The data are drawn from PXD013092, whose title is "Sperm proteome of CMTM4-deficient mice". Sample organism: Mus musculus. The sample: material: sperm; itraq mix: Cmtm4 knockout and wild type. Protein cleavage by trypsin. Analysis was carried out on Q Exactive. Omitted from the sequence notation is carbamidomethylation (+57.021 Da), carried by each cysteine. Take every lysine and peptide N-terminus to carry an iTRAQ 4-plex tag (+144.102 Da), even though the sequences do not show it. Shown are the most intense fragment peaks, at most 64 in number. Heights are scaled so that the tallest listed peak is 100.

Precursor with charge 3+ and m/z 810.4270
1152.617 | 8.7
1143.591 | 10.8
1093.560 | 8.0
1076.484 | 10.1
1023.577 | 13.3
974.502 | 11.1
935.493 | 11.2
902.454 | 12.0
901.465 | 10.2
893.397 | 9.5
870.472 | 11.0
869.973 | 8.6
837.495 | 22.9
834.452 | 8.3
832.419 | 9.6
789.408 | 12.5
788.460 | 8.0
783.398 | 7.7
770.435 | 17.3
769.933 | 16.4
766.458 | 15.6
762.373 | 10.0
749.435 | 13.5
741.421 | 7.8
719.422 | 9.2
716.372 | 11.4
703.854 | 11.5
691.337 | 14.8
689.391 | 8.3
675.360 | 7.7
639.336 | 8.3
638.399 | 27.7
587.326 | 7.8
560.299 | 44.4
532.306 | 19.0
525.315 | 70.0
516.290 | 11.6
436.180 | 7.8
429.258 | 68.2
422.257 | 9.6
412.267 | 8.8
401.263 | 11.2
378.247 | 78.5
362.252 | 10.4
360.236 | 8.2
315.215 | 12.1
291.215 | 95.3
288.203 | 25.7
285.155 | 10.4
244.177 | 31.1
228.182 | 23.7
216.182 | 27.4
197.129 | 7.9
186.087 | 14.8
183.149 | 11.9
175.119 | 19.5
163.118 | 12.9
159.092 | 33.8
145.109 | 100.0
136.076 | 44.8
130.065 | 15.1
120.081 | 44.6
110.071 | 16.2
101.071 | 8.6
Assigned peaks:
101.071,immonium Q
120.081,immonium F
145.109,whole tag
159.092,immonium W
186.087,int. AN
216.182,a(1)
244.177,b(1)
291.215,y(1)
315.215,b(2)
360.236,y(2)-H2O
378.247,y(2)
401.263,a(3)
429.258,b(3)
516.290,int. EGGK
525.315,y(3)
532.306,a(4)
560.299,b(4)
638.399,y(4)
639.336,b(10)++
691.337,b(5)
703.854,b(11)++
741.421,y(10)++
749.435,y(5)-NH3
762.373,b(6)
766.458,y(5)
769.933,y(11)++
770.435,y(11)++ 13C
832.419,b(13)++
834.452,y(12)++
837.495,y(6)
869.973,y(13)++
870.472,y(13)++ 13C
935.493,y(14)++
1023.577,y(7)
1093.560,y(17)++
1152.617,y(8)
Proposed peptides:
1. VANMMAEGGKEWAQIFSK	near certain, 99%
Monoisotopic mass: 2428.2608 Da
Matched intensity: 72%
Bonds covered: 16 of 17
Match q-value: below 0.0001
From protein: Phospholipase B-like 1 (Plbd1, Q8VCI0)
Observed mass: 2428.259 Da
Order taken from the database: G9-K10